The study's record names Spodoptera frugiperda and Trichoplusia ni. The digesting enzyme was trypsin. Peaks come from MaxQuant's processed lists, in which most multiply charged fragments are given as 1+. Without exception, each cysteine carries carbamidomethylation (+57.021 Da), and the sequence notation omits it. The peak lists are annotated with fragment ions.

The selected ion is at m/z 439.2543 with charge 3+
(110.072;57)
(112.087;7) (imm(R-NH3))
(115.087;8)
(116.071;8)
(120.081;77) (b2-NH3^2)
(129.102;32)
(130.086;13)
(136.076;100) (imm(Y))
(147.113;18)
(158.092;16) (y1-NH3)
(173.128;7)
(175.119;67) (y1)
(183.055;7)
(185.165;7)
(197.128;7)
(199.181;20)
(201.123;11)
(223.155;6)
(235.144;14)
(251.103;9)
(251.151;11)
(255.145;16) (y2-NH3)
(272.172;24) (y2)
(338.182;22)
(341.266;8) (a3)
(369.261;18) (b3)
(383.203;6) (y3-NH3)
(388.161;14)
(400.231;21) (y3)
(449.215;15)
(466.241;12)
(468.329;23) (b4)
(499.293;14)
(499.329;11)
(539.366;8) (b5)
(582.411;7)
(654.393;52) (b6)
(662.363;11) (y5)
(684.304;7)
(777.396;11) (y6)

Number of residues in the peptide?
Peptide length = 11 residues.

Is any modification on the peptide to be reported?
Nope.

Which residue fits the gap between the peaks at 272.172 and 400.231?
Delta = 128.059; match: glutamine (Q) (residue mass 128.059).

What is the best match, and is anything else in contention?
1. RVLVADYVQPR (prob. 99%)